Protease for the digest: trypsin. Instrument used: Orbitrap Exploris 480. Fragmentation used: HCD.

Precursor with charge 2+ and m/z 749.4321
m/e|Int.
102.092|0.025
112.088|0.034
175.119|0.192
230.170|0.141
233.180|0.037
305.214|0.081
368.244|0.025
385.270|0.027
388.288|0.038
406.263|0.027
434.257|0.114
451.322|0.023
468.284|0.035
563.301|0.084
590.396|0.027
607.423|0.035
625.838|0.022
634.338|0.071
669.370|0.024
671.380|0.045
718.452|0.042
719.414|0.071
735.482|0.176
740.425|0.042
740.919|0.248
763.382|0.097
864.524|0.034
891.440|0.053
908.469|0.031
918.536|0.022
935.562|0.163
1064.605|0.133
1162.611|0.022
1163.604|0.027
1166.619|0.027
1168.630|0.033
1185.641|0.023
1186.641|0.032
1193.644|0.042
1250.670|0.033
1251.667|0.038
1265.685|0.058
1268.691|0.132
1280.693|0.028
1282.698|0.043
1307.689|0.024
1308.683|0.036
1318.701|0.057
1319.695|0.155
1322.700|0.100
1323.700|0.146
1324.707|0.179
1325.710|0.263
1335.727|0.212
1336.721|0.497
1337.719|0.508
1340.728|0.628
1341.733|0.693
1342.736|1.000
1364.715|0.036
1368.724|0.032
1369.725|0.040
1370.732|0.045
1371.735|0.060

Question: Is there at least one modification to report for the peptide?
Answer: Yes, a TMTpro tag on the N-terminus and a TMTpro tag on K6.

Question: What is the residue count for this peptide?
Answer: Number of residues: 7.

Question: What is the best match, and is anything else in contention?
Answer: (+304.21)-EEAEQK(+304.21)R (prob. 99%)

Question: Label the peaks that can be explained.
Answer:
m/z 112.088: Imm-R-NH3
m/z 175.119: y1+
m/z 305.214: whole tag
m/z 406.263: a1+
m/z 434.257: b1+
m/z 468.284: y5++
m/z 563.301: b2+
m/z 590.396: y2-NH3+
m/z 607.423: y2+
m/z 634.338: b3+
m/z 718.452: y3-NH3+
m/z 735.482: y3+
m/z 740.425: prec-H2O++
m/z 740.919: prec-NH3++
m/z 763.382: b4+
m/z 864.524: y4+
m/z 891.440: b5+
m/z 918.536: y5-NH3+
m/z 935.562: y5+
m/z 1064.605: y6+

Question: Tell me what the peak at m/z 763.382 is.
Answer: The peak at m/z 763.382 is the ion b4+, which here means the first 4 residues (EEAE), charge 1+.

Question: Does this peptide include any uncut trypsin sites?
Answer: 1 left uncut: after K6.

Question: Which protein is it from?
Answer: Caprin-1 (Caprin1, Q60865), residues 137 to 143.